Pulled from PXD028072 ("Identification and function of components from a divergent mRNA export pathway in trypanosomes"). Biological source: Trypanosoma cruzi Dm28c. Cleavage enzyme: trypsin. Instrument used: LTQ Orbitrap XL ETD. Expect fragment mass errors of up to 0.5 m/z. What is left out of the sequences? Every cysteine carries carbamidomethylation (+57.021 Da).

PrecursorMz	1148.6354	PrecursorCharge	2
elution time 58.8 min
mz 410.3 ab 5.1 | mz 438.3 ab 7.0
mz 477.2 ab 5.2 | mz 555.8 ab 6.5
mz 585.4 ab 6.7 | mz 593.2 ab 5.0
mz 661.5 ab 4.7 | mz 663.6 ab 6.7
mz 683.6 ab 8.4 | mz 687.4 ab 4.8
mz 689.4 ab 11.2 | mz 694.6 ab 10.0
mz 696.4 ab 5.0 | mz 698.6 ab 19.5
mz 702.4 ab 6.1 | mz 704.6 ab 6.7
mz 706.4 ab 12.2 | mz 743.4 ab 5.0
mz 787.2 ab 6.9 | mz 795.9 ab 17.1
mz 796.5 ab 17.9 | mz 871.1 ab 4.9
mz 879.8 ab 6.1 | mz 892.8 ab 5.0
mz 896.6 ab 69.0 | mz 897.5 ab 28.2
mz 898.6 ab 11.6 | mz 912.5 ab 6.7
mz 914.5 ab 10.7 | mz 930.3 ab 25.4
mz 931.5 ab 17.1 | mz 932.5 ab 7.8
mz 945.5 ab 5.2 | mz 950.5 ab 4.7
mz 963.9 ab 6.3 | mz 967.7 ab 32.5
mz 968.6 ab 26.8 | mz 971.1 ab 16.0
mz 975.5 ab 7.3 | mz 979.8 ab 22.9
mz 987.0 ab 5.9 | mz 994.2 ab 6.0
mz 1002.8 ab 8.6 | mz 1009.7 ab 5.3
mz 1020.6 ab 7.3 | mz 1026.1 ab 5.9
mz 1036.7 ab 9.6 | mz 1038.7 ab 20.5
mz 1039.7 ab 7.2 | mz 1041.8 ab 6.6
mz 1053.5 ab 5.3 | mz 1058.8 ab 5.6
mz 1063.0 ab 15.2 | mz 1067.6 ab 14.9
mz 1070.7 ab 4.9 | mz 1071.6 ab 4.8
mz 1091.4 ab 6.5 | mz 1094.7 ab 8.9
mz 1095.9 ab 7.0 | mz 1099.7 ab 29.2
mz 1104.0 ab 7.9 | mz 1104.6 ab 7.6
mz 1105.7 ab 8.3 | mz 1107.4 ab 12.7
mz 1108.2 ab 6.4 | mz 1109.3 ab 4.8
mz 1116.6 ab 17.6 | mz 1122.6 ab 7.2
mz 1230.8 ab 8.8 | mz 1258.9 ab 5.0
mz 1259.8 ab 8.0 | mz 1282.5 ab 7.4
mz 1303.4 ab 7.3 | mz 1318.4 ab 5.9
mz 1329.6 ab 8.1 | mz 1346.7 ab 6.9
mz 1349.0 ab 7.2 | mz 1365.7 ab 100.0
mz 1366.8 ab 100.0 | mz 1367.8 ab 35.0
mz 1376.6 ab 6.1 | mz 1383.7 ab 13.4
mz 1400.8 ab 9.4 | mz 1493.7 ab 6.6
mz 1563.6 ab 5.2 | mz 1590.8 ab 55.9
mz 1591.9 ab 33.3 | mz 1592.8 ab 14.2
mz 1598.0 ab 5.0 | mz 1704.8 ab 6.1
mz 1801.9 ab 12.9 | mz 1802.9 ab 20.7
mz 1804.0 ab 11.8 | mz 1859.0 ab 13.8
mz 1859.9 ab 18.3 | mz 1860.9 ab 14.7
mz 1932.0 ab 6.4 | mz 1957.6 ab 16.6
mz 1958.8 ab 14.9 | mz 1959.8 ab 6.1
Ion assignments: 698.6 is y6 | 896.6 is y8 +PT | 967.7 is y9 +A | 1038.7 is y10 +A | 1365.7 is y13 +PET | 683.6 is y13^2 | 1493.7 is y14 +Q | 1590.8 is y15 +P | 795.9 is y15^2 | 1704.8 is y16 +N | 1801.9 is y17 +P | 1859.0 is y18 +G | 930.3 is y18^2 | 979.8 is y19^2 +V | 438.3 is b5 | 706.4 is b8 +GPN | 1329.6 is b14 | 1400.8 is b15 +A | 950.5 is y9-NH3 | 1020.6 is y10-H2O | 1122.6 is y11-NH3 | 477.2 is b6-H2O | 689.4 is b8-NH3 | 914.5 is b10-NH3 | 1383.7 is b15-NH3 | 410.3 is a5 | 897.5 is y8 M+1 | 1039.7 is y10 M+1 | 1366.8 is y13 M+1 | 1591.9 is y15 M+1 | 1859.9 is y18 M+1
First choice: GPAIVGPNPQPETAAPTPLTVLR
ID confidence: very strong
Modified residues: none
Calculated mass: 2295.2587 Da
Precursor mass error: -1.1 ppm
Bond coverage: 11 of 22
Source protein: Dipeptidyl-peptidase (TCDM_06384, V5BL63)
Observed mass: 2295.256 Da
Order not shown by the fragments: G1-I4, P11-T13, P16-T17, P18-R23